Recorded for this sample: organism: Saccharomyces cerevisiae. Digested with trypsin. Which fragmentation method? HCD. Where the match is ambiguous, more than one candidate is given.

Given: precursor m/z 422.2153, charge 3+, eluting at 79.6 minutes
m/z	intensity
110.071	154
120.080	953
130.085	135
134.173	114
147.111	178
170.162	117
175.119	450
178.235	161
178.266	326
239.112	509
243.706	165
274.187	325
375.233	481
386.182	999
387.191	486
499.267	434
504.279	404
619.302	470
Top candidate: THFLFDETVR, 0.65 or THFIFDETVR, 0.35
Precursor neutral mass: 1263.624 Da
Ions assigned under the best match:
110.071	154	imm(H)
120.080	953	imm(F)
130.085	135	unassigned
134.173	114	unassigned
147.111	178	unassigned
170.162	117	unassigned
175.119	450	y(1)
178.235	161	unassigned
178.266	326	unassigned
239.112	509	b(2)
243.706	165	unassigned
274.187	325	y(2)
375.233	481	y(3)
386.182	999	b(3)
387.191	486	unassigned
499.267	434	b(4)
504.279	404	y(4)
619.302	470	y(5)